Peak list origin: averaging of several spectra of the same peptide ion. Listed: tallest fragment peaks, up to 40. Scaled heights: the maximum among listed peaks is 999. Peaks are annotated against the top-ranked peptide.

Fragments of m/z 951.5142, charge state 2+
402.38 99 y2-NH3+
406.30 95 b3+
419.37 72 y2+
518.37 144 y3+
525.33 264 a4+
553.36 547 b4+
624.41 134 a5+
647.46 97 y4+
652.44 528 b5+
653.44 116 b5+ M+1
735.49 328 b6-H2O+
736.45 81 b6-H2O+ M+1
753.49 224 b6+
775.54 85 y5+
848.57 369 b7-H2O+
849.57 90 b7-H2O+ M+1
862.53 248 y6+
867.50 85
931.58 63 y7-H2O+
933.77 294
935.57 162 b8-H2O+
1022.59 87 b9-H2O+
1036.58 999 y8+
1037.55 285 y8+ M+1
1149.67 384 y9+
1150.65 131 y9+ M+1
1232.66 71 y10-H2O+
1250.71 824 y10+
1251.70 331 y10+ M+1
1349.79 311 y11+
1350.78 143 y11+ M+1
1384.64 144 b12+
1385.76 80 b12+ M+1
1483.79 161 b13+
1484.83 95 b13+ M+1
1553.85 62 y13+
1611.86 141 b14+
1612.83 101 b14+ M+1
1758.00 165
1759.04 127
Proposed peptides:
1. (+144.10)-GFGFVTLSSSQEVQK(+144.10), very high
Modifications: an iTRAQ 4-plex tag on the N-terminus and an iTRAQ 4-plex tag on K15
Share of listed intensity explained: 92%
Bond coverage: 12 of 14
Protein: 29 kDa ribonucleoprotein, chloroplastic (CP29A, Q43349)
Location: 299-313
Species: Arabidopsis thaliana
Order not shown by the fragments: G1-F2

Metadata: The biological material was derived from Arabidopsis thaliana. Fragmentation technique: CID. Fragments were measured at unit resolution, so match them within 0.5 m/z.